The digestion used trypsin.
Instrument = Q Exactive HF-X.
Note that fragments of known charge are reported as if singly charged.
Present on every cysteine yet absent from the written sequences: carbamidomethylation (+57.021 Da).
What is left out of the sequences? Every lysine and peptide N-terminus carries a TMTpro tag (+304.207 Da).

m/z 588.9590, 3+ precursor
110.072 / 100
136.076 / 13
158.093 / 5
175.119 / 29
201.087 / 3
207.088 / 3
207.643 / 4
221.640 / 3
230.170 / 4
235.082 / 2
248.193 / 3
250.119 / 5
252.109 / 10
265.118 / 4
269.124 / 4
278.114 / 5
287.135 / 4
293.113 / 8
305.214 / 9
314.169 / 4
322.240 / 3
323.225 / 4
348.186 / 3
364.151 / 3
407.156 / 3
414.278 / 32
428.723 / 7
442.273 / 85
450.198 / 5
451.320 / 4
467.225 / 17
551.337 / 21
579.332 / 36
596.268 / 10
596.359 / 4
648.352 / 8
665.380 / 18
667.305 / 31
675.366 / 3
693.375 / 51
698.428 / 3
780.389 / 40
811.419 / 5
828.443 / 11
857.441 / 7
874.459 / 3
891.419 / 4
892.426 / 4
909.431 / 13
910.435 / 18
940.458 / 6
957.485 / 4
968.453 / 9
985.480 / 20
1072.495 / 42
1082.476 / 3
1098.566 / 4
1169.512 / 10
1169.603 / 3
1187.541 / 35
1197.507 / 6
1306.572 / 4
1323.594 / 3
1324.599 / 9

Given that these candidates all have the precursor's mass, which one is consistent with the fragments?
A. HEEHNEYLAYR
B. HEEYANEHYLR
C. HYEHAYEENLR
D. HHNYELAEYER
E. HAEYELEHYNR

HHNYELAEYER, candidate D.

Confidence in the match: near certain
Annotated peaks:
175.12  y1
467.23  y3
596.27  y4
667.31  y5
780.39  y6
909.43  y7
1072.50  y8
1323.59  y10
442.27  b1
221.64  b1(2+)
579.33  b2
693.38  b3
428.72  b4(2+)
985.48  b5
1098.57  b6
1169.60  b7
158.09  y1-NH3
287.14  y2-NH3
450.20  y3-NH3
891.42  y7-H2O
1169.51  y9-NH3
1306.57  y10-NH3
675.37  b3-H2O
968.45  b5-NH3
414.28  a1
551.34  a2
665.38  a3
957.49  a5
201.09  internal AE
250.12  internal NY-CO
252.11  internal HN
265.12  internal YE-CO
278.11  internal NY
293.11  internal YE
314.17  internal ELA
364.15  internal AEY
407.16  internal NYE
110.07  imm(H)
136.08  imm(Y)
305.21  tag ion
892.43  y7-H2O isotope